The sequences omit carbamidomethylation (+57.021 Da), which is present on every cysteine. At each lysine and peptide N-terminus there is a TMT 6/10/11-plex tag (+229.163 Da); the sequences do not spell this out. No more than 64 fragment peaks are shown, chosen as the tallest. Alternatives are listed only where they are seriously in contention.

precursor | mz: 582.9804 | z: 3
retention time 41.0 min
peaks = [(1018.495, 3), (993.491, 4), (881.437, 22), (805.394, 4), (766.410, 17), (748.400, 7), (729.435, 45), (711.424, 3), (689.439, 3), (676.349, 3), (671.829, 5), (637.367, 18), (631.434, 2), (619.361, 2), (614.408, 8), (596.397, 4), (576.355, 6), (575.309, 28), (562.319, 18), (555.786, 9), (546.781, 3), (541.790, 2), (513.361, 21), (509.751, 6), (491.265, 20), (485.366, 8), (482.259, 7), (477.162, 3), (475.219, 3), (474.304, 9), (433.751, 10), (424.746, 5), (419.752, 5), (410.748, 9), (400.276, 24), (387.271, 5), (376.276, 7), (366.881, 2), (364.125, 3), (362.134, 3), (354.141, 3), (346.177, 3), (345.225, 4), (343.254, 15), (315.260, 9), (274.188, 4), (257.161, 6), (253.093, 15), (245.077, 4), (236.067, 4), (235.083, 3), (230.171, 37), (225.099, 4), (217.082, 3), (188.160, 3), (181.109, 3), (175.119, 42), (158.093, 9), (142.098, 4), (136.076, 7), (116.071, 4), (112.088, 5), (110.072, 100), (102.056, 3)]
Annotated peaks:
y1 175.119
y2 274.188
y3 387.271
y4 474.304
y5 637.367
y6 766.410
y7 881.437
y8 1018.495
y8++ 509.751
b1 343.254
b2 400.276
b3 513.361
b4 614.408
b5 729.435
b6++ 433.751
b7++ 491.265
b8++ 555.786
y1-NH3 158.093
y2-NH3 257.161
y5-H2O 619.361
y6-H2O 748.400
b4-H2O 596.397
b5-H2O 711.424
b6-H2O++ 424.746
b7-H2O++ 482.259
b8-H2O++ 546.781
b10-H2O++ 671.829
a1 315.260
a3 485.366
internal TN(+0.98) 217.082
internal N(+0.98)H-CO 225.099
internal DE 245.077
internal N(+0.98)H 253.093
internal TN(+0.98)H 354.141
imm E 102.056
imm H 110.072
imm R-NH3 112.088
imm Y 136.076
whole tag 230.171
Suggested sequence: IGITN(+0.98)HDEYSLVR
Certainty: very strong, 99%
PTMs: deamidation on N5
Mass error: +2.4 ppm
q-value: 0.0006
Taxon: Mus musculus
Precursor neutral mass: 1745.919 Da

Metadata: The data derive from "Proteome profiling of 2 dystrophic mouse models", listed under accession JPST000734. The analysed material came from Mus musculus. Sample details: strain: C57BL/6 background; material: tibialis anterior muscle; health: mixed: healthy and Duchenne muscular dystrophy models; multiplexed genotypes: wild type, mdx, mdx52 (3 mice each); fraction: IEF fraction 47. The sample was digested using trypsin. Fragmentation by HCD; spectra measured on Q Exactive.